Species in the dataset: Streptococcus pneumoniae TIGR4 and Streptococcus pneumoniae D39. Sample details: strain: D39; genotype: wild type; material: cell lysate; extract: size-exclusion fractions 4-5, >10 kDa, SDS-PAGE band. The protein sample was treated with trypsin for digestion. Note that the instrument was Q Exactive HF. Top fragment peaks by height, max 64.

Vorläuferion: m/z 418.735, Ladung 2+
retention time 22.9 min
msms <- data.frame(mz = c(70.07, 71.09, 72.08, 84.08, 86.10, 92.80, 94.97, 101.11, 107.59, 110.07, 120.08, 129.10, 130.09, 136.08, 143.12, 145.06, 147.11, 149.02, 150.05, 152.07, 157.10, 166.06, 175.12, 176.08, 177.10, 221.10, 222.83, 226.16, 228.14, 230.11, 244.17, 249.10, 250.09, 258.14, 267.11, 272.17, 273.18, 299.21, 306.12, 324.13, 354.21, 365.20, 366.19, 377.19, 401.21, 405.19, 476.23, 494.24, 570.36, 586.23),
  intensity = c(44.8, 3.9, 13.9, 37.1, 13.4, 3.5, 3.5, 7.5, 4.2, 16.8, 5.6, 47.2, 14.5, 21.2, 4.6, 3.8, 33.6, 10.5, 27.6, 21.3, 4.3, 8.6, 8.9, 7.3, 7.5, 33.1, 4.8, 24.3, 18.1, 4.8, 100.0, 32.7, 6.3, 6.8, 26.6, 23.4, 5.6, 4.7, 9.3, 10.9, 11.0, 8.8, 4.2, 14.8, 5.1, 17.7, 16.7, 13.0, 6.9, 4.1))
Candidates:
  EHGVAVPK [99%]
PTMs: none; Molecular formula: C37H61N11O11; Theoretical neutral mass: 835.4552 Da; Cleavages seen: 6 of 7; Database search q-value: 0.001; Neutral mass: 835.455 Da; Residues whose order the peaks leave open: V4-A5
Peak assignments: [(70.07, "P immonium"), (72.08, "V immonium"), (101.11, "K immonium"), (110.07, "H immonium"), (129.10, "y1-H2O+"), (130.09, "y1-NH3+"), (147.11, "y1+"), (157.10, "internal-GV"), (226.16, "y2-H2O+"), (244.17, "y2+"), (249.10, "b2-H2O+"), (267.11, "b2+"), (306.12, "b3-H2O+"), (324.13, "b3+"), (354.21, "y7++"), (476.23, "b5-H2O+"), (494.24, "b5+"), (570.36, "y6+")]